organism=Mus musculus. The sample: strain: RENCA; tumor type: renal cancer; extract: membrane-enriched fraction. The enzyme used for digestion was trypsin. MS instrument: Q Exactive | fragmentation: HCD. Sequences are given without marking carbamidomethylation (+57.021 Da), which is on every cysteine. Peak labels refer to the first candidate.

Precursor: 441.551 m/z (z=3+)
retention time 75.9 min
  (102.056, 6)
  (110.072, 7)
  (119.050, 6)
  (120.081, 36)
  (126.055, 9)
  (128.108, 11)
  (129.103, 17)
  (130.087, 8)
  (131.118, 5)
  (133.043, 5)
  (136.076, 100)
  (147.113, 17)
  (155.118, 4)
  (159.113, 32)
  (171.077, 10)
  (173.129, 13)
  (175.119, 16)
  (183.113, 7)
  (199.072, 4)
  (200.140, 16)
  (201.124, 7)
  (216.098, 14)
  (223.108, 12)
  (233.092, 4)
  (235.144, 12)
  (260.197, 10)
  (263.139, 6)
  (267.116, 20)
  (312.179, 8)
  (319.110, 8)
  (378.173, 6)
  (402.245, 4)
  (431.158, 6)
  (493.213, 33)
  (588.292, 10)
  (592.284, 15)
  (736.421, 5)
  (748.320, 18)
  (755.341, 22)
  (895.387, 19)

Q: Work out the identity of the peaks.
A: 175.119 y1 +R, 312.179 y2 +H, 588.292 y4 +FE, 748.320 y5 +C, 895.387 y6 +F, 201.124 b2 +VT, 183.113 b2-H2O, 173.129 a2, 102.056 Imm-E, 110.072 Imm-H, 120.081 Imm-F, 133.043 Imm-C(cam)

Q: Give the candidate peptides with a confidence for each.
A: VTNLFCFEHR
Probability: 0.99
Lower-ranked matches: none

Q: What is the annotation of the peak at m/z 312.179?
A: m/z: 312.179 | Ion: y2 | Description: the last 2 residues (HR), charge 1+

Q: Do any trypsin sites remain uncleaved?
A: Zero missed sites.

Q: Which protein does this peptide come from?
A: Zinc finger protein-like 1 (Zfpl1, Q9DB43), residues 11 to 20.

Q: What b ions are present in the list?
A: b2.